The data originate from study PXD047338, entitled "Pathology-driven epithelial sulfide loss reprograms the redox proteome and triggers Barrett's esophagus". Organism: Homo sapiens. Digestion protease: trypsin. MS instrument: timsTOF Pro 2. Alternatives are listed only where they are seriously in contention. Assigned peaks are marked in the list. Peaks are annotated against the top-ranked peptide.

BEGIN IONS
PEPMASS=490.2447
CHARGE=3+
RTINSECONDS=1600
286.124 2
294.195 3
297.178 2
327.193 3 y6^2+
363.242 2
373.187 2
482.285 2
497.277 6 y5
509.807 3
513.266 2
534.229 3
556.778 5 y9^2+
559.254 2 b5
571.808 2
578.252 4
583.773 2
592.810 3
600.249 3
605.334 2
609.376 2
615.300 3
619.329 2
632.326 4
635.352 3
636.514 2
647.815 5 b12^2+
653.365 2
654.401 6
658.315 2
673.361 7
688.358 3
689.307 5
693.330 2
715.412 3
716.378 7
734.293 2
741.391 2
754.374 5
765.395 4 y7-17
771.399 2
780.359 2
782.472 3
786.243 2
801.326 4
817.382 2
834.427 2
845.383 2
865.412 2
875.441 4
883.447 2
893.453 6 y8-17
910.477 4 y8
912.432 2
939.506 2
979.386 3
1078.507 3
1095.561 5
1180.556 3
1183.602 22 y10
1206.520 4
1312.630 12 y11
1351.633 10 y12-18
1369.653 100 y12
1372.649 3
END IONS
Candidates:
#1 VGEAW(ox)QERPGAPR: 90%
Molecular formula: C63H97N21O20
Explained intensity: 55%
From protein: Zinc finger protein 185 (ZNF185, O15231)
Residues: 417-429
Species: Homo sapiens
Measured neutral mass: 1467.712 Da
Stretches of unproven order: Q6-E7, P9-P12